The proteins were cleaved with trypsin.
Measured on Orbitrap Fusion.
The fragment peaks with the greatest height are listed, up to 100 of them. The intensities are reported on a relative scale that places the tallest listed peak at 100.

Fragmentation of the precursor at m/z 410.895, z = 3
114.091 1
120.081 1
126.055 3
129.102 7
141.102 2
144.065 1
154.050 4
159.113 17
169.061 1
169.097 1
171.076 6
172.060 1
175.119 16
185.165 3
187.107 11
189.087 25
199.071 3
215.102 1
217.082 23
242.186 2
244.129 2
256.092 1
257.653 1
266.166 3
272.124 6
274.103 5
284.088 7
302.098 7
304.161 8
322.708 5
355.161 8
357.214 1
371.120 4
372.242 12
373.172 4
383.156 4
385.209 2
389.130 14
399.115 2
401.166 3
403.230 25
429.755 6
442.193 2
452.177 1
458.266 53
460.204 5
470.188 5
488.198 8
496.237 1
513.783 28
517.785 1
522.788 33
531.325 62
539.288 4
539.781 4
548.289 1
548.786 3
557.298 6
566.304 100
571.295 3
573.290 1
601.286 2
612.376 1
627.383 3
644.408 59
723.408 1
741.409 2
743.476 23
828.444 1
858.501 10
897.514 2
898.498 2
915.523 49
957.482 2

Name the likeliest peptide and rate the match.
VSEGDVIKVER
ID confidence: 0.99

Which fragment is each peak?
a2 159.113
b2-H2O 169.097
y1 175.119
b2 187.107
internal SE-CO 189.087
internal SE-H2O 199.071
internal DV 215.102
internal SE 217.082
internal IK 242.186
internal SEG-H2O 256.092
y4-NH3^2 257.653
y4^2 266.166
internal GDV 272.124
internal SEG 274.103
internal EGD-H2O 284.088
internal EGD 302.098
y2 304.161
y5^2 322.708
b4-H2O 355.161
internal KVE 357.214
y6^2 372.242
b4 373.172
internal GDVI 385.209
internal SEGD 389.130
internal EGDV 401.166
y3 403.230
y7^2 429.755
y8^2 458.266
a5 460.204
b5-H2O 470.188
b5 488.198
y9-H2O^2 513.783
y9^2 522.788
y4 531.325
y10-H2O^2 557.298
y10^2 566.304
y5-NH3 627.383
y5 644.408
y6 743.476
b8 828.444
y7 858.501
y8-H2O 897.514
y8-NH3 898.498
y8 915.523

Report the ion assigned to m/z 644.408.
Assignment for m/z 644.408: y5, i.e. the last 5 residues (IKVER), charge 1+.

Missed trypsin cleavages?
It contains 1, located after K8.

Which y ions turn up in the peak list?
y1, y2, y3, y4, y5, y6, y7, y8, y9 and y10.

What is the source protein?
Large ribosomal subunit protein bL21 (rplU, C0D9K8, [Clostridium] asparagiforme), residues 14 to 24.